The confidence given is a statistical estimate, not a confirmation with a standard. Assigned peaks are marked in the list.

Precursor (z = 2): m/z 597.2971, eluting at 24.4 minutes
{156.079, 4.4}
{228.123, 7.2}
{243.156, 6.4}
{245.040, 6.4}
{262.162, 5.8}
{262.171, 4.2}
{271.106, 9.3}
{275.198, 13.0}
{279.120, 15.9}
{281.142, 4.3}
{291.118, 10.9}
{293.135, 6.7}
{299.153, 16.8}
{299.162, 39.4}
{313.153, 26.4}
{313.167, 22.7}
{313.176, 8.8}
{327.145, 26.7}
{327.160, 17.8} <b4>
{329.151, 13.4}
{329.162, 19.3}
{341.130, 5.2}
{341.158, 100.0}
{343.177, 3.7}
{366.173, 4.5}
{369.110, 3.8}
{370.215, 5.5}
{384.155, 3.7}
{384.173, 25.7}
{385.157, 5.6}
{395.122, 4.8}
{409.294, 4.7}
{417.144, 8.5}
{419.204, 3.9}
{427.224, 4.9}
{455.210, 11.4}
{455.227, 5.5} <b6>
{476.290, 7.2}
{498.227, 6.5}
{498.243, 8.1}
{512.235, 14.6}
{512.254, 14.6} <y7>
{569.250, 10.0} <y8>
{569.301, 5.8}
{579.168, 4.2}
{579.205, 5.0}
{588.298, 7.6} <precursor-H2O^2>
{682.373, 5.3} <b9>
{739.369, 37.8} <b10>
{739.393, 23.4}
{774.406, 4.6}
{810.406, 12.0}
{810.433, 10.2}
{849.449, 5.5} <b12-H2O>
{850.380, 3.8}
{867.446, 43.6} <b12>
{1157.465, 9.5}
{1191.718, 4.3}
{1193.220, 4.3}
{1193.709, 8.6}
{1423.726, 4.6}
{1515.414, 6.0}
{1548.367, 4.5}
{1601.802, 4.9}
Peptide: [Acetyl]-AAAAAGLGGGGAGPGP (65%); GPASAQGSVKYE (10%)
Different peptides fit this precursor.
Neutral mass: 1192.580 Da

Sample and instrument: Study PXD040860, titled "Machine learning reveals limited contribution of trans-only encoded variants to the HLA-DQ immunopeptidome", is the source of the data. Biological source: Homo sapiens. Sample details: run type: fraction series; strain: IHW09075; material: HLA-homozygous B lymphoblastoid cells; medium: RPMI with 15% fetal bovine serum and sodium pyruvate; extract: HLA-DQ-bound peptides (SPVL3 antibody affinity eluate); fraction: RP-HPLC fraction 17. No digest: the peptides were measured without adding a protease. MS instrument: TripleTOF 5600.